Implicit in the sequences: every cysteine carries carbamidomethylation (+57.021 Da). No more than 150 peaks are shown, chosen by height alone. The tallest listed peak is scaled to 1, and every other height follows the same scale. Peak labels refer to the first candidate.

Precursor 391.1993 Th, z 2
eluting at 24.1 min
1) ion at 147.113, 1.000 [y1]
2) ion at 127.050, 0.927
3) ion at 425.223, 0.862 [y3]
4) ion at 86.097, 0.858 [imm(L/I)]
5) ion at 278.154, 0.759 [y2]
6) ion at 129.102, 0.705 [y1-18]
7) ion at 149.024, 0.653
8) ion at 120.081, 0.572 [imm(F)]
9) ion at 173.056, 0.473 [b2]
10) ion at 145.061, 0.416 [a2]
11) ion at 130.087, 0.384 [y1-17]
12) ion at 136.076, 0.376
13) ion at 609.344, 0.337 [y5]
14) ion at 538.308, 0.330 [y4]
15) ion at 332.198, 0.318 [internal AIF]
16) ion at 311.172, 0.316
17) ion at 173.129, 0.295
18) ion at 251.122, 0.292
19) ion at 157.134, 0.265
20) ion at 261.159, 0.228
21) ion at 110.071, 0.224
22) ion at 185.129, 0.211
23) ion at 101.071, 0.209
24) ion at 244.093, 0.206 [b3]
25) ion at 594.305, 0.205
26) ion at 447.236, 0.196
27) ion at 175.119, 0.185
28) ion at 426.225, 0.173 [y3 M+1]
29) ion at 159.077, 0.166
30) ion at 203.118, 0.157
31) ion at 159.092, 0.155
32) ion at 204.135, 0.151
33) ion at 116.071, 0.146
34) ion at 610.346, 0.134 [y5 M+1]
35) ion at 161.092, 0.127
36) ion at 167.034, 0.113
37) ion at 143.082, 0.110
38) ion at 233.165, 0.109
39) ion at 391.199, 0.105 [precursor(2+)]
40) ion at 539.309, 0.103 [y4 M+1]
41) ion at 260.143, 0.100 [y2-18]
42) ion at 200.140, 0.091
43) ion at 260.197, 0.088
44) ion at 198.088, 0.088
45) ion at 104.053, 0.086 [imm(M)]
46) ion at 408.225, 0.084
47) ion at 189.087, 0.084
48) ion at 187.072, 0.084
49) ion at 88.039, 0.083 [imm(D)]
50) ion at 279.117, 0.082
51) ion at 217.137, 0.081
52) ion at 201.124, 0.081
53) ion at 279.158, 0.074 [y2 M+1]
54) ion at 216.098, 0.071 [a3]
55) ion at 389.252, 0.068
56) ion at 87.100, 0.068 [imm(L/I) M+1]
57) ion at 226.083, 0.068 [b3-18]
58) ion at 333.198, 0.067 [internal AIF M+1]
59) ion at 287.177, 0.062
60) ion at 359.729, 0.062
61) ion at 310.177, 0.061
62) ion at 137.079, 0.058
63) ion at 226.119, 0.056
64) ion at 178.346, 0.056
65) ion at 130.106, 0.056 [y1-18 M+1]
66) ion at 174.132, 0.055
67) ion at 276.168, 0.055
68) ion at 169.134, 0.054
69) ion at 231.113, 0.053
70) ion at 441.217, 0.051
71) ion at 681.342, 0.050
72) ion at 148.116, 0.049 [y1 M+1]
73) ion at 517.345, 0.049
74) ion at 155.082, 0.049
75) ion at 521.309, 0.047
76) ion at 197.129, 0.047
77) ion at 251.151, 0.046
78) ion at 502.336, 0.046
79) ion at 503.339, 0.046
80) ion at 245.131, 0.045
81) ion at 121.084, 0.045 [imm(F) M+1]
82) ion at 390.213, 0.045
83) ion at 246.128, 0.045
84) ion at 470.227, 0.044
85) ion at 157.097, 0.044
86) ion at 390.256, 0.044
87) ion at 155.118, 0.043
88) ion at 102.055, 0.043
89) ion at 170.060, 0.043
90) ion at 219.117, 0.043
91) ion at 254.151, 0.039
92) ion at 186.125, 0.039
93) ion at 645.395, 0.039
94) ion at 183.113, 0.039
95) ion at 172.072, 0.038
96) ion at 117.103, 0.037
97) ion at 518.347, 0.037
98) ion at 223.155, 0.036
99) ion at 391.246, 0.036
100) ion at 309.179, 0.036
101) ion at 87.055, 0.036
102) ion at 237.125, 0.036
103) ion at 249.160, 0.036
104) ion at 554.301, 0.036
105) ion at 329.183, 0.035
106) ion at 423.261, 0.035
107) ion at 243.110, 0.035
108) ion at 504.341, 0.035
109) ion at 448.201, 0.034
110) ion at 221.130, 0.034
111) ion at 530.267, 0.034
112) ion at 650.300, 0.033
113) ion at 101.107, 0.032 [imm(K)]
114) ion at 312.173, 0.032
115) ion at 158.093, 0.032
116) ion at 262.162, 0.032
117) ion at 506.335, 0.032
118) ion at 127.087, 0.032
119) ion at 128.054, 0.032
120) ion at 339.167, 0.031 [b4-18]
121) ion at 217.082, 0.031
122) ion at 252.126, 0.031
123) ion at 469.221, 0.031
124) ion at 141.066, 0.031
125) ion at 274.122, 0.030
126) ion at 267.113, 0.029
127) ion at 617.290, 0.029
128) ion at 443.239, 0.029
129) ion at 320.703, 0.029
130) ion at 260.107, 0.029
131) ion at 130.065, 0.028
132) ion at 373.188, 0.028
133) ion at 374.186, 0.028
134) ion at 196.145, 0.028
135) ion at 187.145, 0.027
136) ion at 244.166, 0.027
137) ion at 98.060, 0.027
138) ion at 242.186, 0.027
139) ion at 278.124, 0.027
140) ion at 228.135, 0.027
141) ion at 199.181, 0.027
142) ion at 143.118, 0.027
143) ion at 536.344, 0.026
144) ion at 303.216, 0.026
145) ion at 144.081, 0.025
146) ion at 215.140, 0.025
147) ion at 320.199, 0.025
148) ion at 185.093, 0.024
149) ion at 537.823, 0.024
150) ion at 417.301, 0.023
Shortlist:
* GDAIFMK - confident, 98%
Mods: none | Chemical formula: C35H56N8O10S | Theoretical neutral mass: 780.3840 Da | Precursor mass error: +0.0 ppm | Explained intensity: 46% | Cleavages seen: 5 of 6 | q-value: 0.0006 | Precursor neutral mass: 780.384 Da

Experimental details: Organism(s): Arabidopsis thaliana. Experimental condition: material: whole seedlings; time: 11 days old. Proteins were subjected to digestion with trypsin. Instrument = Orbitrap Fusion Lumos; fragmentation = HCD.